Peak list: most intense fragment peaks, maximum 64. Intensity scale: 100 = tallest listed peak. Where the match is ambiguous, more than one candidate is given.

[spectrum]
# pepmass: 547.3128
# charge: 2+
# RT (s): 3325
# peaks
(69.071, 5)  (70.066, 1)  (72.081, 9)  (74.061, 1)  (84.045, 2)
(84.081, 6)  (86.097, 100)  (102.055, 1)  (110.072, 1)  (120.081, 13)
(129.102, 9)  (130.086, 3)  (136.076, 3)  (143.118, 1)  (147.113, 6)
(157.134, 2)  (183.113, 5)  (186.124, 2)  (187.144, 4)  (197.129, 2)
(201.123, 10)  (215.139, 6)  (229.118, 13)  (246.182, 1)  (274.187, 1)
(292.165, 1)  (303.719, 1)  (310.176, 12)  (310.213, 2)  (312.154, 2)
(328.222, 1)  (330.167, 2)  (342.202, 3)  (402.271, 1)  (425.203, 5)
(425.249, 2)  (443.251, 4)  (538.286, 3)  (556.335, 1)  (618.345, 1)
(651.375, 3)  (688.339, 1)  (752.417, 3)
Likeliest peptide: IDITLIDYK
How sure: secure, 99%
Modified residues: none; Precursor mass error: +4.0 ppm; Matched intensity: 80%; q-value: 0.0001; From protein: Phosphoribosylaminoimidazole-succinocarboxamide synthase (purC, A0A3F3H524); Protein positions: 181-189; Organism: Fructobacillus tropaeoli
Assignments: [(74.061, "T immonium"), (84.081, "K-NH3 immonium"), (86.097, "L/I immonium"), (129.102, "y1-H2O+"), (130.086, "y1-NH3+"), (136.076, "Y immonium"), (147.113, "y1+"), (187.144, "internal-IT-CO"), (197.129, "internal-IT-H2O"), (201.123, "a2+"), (215.139, "internal-IT"), (229.118, "b2+"), (292.165, "y2-H2O+"), (310.176, "y2+"), (310.213, "internal-ITL-H2O"), (312.154, "internal-DIT-H2O"), (328.222, "internal-ITL"), (330.167, "internal-DIT"), (342.202, "b3+"), (425.203, "y3+"), (443.251, "b4+"), (538.286, "y4+"), (556.335, "b5+"), (651.375, "y5+"), (752.417, "y6+")]

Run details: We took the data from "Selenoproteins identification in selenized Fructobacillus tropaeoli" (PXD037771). Sample source (organism): Fructobacillus tropaeoli. Protease for the digest: trypsin. Run on Q Exactive HF, fragmented with HCD.